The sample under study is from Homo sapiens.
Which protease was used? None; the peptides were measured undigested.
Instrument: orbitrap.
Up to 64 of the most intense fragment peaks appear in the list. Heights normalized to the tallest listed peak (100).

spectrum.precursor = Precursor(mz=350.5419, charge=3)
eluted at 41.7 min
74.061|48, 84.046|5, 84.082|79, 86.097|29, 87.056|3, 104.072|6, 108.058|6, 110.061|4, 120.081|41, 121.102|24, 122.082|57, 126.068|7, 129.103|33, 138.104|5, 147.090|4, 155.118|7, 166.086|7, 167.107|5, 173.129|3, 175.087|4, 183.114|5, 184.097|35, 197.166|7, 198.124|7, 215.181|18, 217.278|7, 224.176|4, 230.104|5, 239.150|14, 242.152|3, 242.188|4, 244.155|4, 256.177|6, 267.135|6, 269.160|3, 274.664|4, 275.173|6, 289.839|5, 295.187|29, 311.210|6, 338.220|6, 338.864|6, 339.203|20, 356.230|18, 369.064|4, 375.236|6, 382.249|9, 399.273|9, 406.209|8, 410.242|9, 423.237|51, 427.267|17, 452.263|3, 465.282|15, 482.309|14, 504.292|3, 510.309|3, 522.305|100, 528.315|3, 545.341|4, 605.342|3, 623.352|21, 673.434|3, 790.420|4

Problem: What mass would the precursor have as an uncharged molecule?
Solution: It comes to 1048.604 Da, via (m/z − 1.00728) × 3.

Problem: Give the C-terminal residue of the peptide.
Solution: Phenylalanine, symbol F.

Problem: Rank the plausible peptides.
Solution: KINATVRTF (prob. 99%)

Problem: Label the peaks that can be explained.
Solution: 166.09 = y1 +F | 267.14 = y2 +T | 423.24 = y3 +R | 522.31 = y4 +V | 623.35 = y5 +T | 242.19 = b2 +KI | 356.23 = b3 +N | 427.27 = b4 +A | 528.32 = b5 +T | 406.21 = y3-NH3 | 504.29 = y4-H2O | 605.34 = y5-H2O | 790.42 = y7-H2O | 224.18 = b2-H2O | 338.22 = b3-H2O | 339.20 = b3-NH3 | 410.24 = b4-NH3 | 510.31 = b5-H2O | 399.27 = a4 | 256.18 = int VR | 74.06 = imm(T) | 84.08 = imm(K-NH3) | 86.10 = imm(L/I) | 87.06 = imm(N) | 120.08 = imm(F)

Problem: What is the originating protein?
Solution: Roquin-2 (RC3H2, Q9HBD1), residues 449 to 457.

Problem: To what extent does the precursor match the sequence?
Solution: m/z (calc) = 350.5416; error = +0.9 ppm.

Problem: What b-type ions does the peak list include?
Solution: b2, b3, b4 and b5.

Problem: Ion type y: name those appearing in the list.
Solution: y1, y2, y3, y4 and y5.